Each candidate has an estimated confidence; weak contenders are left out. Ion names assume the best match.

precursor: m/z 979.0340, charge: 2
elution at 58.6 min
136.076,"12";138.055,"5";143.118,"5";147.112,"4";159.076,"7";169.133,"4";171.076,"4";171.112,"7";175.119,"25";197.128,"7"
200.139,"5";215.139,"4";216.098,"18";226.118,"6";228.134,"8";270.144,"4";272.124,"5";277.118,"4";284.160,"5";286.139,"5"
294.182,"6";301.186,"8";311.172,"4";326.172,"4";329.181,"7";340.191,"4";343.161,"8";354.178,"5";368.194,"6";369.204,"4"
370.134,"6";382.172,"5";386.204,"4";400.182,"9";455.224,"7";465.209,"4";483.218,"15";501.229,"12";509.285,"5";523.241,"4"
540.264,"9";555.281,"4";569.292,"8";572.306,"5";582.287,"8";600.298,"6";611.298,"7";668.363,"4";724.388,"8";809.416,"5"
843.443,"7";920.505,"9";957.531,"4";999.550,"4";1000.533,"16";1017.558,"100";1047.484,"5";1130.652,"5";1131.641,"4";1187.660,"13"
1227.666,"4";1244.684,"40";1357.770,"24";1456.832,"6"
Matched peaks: int(GL-CO) at 143.118 | b2 at 159.076 | int(PV-CO) at 169.133 | int(GL) at 171.112 | y1 at 175.119 | int(PV) at 197.128 | b3 at 216.098 | int(GGL) at 228.134 | int(GDV) at 272.124 | int(LGD) at 286.139 | int(PPV) at 294.182 | a4 at 301.186 | b4-H2O at 311.172 | b4 at 329.181 | int(GLGD) at 343.161 | b5-H2O at 368.194 | b5 at 386.204 | b6-H2O at 483.218 | b6 at 501.229 | y10++ at 509.285 | y5-NH3 at 523.241 | y5 at 540.264 | a7 at 572.306 | b7-H2O at 582.287 | b7 at 600.298 | y6 at 611.298 | y7 at 724.388 | b10-H2O at 809.416 | y9 at 920.505 | y10-NH3 at 1000.533 | y10 at 1017.558 | y12 at 1187.660 | y13-NH3 at 1227.666 | y13 at 1244.684 | y14 at 1357.770 | y15 at 1456.832
Candidate: TGGLGDVLGGLPPVLAGNGHR
Match probability: 99%
Elemental formula: C85H141N27O26
Calculated monoisotopic mass: 1956.0541 Da
Intensity explained: 75%
Neutral mass: 1956.053 Da
Residues whose order the peaks leave open: T1-G2, G10-L11, P13-V14, G17-H20

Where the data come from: Proteins were proteolysed with trypsin. Peptide fragmentation: HCD.